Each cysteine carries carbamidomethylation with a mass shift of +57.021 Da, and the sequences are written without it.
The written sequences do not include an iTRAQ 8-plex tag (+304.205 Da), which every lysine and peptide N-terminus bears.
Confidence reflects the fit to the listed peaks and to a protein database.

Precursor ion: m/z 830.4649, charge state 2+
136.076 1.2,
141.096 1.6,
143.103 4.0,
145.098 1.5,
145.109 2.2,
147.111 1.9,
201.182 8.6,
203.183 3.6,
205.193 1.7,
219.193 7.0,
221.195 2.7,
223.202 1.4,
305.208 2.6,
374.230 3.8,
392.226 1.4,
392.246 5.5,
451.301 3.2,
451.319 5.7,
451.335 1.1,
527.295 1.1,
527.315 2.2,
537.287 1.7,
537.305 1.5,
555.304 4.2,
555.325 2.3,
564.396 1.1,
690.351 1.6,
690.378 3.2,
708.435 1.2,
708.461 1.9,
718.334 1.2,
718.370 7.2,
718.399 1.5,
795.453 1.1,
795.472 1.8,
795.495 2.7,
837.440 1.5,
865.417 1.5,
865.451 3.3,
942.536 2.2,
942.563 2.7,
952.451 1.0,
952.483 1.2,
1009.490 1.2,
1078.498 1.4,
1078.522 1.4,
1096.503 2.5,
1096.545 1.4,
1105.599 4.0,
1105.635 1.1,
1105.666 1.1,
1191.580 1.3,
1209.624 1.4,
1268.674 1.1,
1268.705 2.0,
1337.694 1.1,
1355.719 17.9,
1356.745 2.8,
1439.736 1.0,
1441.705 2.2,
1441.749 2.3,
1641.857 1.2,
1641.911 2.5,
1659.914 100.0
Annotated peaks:
  451.319 y1+ +K
  564.396 y2+ +L
  708.461 y4+ +GS
  795.495 y5+ +S
  942.563 y6+ +F
  1105.635 y7+ +Y
  1268.674 y8+ +Y
  392.246 b1+ +S
  555.304 b2+ +Y
  718.370 b3+ +Y
  865.451 b4+ +F
  952.483 b5+ +S
  1009.490 b6+ +G
  1096.545 b7+ +S
  1209.624 b8+ +L
  537.305 b2-H2O+
  1078.522 b7-H2O+
  1191.580 b8-H2O+
  527.315 a2+
  690.378 a3+
  136.076 Y immonium
Shortlist:
1) SYYFSGSLK (almost certain, 99%)
PTMs: only the fixed ones
Molecular formula: C64[13C]14H118N16[15N]2O21
Error: +1.4 ppm
Share of listed intensity explained: 20%
Bonds covered: 8 of 8
Precursor neutral mass: 1658.915 Da

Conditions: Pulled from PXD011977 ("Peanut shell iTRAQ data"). Species of origin: Arachis hypogaea. Experimental condition: run type: fraction series; material: shell; extract: high-pH reversed-phase peptide fraction; itraq channels: mixed treatment conditions. Proteins were cut into peptides with trypsin. Acquisition instrument: TripleTOF 5600.